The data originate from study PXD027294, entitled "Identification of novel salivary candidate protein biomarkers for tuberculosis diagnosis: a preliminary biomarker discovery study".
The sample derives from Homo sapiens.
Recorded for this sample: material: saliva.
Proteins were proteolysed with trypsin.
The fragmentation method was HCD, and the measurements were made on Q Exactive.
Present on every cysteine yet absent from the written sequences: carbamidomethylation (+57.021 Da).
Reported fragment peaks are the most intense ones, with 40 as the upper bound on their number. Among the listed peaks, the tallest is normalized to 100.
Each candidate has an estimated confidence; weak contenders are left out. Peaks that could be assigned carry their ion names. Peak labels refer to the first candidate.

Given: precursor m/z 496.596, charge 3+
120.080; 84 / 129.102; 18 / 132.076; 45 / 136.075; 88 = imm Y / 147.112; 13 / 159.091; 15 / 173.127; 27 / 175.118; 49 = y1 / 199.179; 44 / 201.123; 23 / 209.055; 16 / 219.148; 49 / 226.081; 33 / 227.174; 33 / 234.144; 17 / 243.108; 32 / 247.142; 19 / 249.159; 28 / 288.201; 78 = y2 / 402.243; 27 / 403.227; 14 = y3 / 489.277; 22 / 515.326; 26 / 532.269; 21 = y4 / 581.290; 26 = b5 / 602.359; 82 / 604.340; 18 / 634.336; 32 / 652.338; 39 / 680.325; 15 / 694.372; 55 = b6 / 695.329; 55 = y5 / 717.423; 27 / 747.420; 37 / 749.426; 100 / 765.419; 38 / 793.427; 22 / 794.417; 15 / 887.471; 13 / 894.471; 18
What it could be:
1. KPEPELVYEDLR (very high, 99%)
Elemental formula: C67H106N16O22; Calculated mass: 1486.7668 Da; Explained intensity: 27%; Bond coverage: 7 of 11; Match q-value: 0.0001; From protein: Polymeric immunoglobulin receptor (PIGR, P01833); Location: 239-250; Organism: Homo sapiens; Precursor neutral mass: 1486.766 Da